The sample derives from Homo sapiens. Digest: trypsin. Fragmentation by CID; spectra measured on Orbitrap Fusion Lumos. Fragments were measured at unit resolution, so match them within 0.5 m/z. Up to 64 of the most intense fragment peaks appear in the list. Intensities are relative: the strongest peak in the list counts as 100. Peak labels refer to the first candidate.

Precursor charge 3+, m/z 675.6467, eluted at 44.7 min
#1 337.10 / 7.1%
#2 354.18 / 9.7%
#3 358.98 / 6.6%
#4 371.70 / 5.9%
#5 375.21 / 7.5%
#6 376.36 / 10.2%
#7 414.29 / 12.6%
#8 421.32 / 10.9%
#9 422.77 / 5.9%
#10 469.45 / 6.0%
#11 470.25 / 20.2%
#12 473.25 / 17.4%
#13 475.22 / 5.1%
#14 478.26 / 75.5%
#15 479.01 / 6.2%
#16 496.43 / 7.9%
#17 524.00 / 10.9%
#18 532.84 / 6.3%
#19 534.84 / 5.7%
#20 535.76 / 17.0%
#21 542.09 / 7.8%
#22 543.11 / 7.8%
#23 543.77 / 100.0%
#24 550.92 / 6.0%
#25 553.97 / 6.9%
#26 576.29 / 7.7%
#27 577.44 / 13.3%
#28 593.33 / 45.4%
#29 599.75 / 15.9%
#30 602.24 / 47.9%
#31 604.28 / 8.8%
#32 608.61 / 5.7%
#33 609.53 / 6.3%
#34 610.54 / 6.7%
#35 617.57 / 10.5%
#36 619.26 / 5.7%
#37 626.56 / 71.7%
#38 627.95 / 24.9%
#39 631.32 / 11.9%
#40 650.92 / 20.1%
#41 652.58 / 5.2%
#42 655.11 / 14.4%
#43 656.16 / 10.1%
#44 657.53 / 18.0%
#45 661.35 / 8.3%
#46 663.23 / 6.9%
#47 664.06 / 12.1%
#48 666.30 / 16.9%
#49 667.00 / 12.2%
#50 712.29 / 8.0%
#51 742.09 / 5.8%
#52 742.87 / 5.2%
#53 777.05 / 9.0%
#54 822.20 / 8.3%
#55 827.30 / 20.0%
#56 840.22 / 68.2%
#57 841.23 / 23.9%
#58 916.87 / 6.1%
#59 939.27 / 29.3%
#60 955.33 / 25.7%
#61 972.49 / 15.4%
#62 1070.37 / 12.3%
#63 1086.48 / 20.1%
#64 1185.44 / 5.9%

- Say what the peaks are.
  375.21 [y3 +SLR], 576.29 [y5 +SN], 337.10 [y6 2+ +P], 840.22 [y7 +S[Phospho]], 939.27 [y8 +V], 470.25 [y8 2+], 1070.37 [y9 +M], 535.76 [y9 2+], 599.75 [y10 2+ +Q], 664.06 [y11 2+ +Q], 712.29 [y12 2+ +P], 358.98 [b1 +[TMT6plex]-E], 473.25 [b2 +N], 602.24 [b3 +E], 827.30 [b5 +PQ], 414.29 [b5 2+], 955.33 [b6 +Q], 478.26 [b6 2+], 1086.48 [b7 +M], 543.77 [b7 2+], 1185.44 [b8 +V], 593.33 [b8 2+], 371.70 [y7-H3PO4 2+], 421.32 [y8-H3PO4 2+], 972.49 [y9-H3PO4], 550.92 [y10-H3PO4 2+], 663.23 [y12-H3PO4 2+], 534.84 [b7-H2O 2+], 627.95 [b9-H3PO4 2+], 916.87 [b14-H2O 2+], 777.05 [y13 2+ or b12-H3PO4 2+], 841.23 [y7 isotope]

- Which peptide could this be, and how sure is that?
  [TMT6plex]-ENEPQQMVS[Phospho]PSNSLR
Certainty: fairly confident, 95%